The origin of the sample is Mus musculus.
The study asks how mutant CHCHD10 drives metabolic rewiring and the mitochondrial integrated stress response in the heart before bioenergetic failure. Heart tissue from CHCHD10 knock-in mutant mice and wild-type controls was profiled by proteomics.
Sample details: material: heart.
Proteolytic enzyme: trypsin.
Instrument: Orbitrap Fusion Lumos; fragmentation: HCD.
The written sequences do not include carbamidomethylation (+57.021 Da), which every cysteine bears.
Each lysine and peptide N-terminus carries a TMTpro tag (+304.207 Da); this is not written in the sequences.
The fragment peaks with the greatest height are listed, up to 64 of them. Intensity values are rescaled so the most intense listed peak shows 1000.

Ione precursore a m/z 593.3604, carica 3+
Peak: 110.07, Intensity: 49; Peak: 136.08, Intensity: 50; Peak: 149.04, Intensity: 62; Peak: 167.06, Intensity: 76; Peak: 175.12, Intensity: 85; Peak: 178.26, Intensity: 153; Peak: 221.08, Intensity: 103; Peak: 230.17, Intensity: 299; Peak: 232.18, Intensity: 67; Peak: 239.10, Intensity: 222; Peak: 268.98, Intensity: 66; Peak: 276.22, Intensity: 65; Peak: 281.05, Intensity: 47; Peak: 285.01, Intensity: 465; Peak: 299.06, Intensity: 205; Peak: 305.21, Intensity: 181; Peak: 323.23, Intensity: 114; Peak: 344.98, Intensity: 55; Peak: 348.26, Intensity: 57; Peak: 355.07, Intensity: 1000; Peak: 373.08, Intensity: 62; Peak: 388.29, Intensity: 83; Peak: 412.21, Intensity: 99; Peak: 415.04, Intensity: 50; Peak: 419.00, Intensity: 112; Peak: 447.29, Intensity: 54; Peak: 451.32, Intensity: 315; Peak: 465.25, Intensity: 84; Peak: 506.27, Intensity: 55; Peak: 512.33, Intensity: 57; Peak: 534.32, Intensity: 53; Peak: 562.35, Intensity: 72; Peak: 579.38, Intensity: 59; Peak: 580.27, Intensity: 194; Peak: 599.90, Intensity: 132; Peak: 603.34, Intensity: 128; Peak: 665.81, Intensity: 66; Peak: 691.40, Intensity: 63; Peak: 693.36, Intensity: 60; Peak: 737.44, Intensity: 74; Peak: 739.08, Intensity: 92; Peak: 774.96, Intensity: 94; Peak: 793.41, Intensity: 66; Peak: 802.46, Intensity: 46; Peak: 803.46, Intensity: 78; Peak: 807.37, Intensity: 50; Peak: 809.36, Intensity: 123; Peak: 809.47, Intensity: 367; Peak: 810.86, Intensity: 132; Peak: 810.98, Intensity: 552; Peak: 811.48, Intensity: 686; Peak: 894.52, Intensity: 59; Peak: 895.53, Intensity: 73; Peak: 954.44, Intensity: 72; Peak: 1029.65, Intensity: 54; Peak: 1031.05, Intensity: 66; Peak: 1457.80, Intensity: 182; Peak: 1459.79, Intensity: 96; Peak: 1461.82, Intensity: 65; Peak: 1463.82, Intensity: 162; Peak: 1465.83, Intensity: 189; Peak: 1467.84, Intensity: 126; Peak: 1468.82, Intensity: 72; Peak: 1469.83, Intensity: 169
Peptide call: CDLTTKK (very likely)
Modified residues: only the fixed ones
Formula: C59[13C]21H139N13[15N]6O22S
Theoretical neutral mass: 1777.0589 Da
Bonds covered: 4 of 6
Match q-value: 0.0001
Source protein: Ras-related protein Rab-1A (Rab1a, P62821)
Measured neutral mass: 1777.059 Da
Order not shown by the fragments: T4-K6
Explained peaks: [(305.21, "cleaved tag"), (451.32, "y1"), (465.25, "b1"), (580.27, "b2"), (599.90, "y5^2"), (693.36, "b3")]